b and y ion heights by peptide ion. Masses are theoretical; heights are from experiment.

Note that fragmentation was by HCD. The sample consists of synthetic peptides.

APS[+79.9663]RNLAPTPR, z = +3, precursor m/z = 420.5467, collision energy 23
(175.119 1) [y(1)];(235.640 17) [y(4)++];(271.158 2) [y(5)++];
(272.172 2) [y(2)];(303.623 2) [b(5)++];(360.165 28) [b(6)++];
(373.219 2) [y(3)];(395.684 19) [b(7)++];(470.272 100) [y(4)];
(541.309 6) [y(5)];(606.240 3) [b(5)];(719.324 6) [b(6)];
(790.361 3) [b(7)]

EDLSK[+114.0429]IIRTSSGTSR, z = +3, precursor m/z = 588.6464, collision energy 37
(175.119 18) [y(1)];(245.077 25) [b(2)];(262.151 4) [y(2)];
(420.220 6) [y(4)];(426.220 28) [y(8)++];(482.762 49) [y(9)++];
(507.252 10) [y(5)];(539.304 86) [y(10)++];(594.284 11) [y(6)];
(660.373 46) [y(11)++];(695.332 29) [y(7)];(703.889 100) [y(12)++];
(760.431 40) [y(13)++];(817.945 20) [y(14)++]

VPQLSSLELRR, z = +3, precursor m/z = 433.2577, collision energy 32
(175.119 15) [y(1)];(197.128 8) [b(2)];(222.656 16) [y(3)++];
(343.719 2) [y(5)++];(387.235 5) [y(6)++];(430.751 33) [y(7)++];
(444.304 4) [y(3)];(487.293 91) [y(8)++];(551.322 100) [y(9)++];
(573.347 2) [y(4)];(599.849 54) [y(10)++];(773.463 2) [y(6)];
(860.495 4) [y(7)];(973.579 2) [y(8)]

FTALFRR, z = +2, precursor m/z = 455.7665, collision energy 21
(175.119 100) [y(1)];(249.123 60) [b(2)];(320.160 18) [b(3)];
(331.708 51) [y(5)++];(382.232 35) [y(6)++];(478.288 26) [y(3)];
(591.373 22) [y(4)];(662.410 52) [y(5)];(736.414 95) [b(6)];
(763.457 40) [y(6)]

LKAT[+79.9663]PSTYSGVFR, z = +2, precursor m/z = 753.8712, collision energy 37
(175.119 17) [y(1)];(242.186 16) [b(2)];(313.223 10) [b(3)];
(507.256 4) [y(9)++];(565.309 13) [y(5)];(697.329 4) [y(12)++];
(728.373 17) [y(6)];(829.420 14) [y(7)];(916.452 21) [y(8)];
(1013.505 100) [y(9)]

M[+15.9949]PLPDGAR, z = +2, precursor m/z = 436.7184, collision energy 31
(175.119 6) [y(1)];(245.095 17) [b(2)];(258.132 10) [y(5)++];
(303.178 28) [y(3)];(314.674 3) [y(6)++];(358.180 21) [b(3)];
(363.201 3) [y(7)++];(418.204 5) [y(4)];(515.257 100) [y(5)];
(628.341 15) [y(6)];(725.394 17) [y(7)]

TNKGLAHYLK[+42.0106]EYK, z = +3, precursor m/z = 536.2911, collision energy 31
(147.113 26) [y(1)];(216.098 19) [b(2)];(310.176 48) [y(2)];
(344.193 2) [b(3)];(361.701 20) [b(7)++];(401.214 1) [b(4)];
(439.219 9) [y(3)];(443.239 15) [y(6)++];(499.775 2) [b(9)++];
(511.769 30) [y(7)++];(514.298 6) [b(5)];(547.287 15) [y(8)++];
(584.827 14) [b(10)++];(585.336 10) [b(6)];(603.830 12) [y(9)++];
(609.324 29) [y(4)];(632.340 97) [y(10)++];(649.349 17) [b(11)++];
(696.388 100) [y(11)++];(722.408 58) [y(5)];(753.409 17) [y(12)++];
(885.472 66) [y(6)];(1022.531 14) [y(7)];(1093.568 8) [y(8)];
(1206.652 2) [y(9)];(1263.673 7) [y(10)]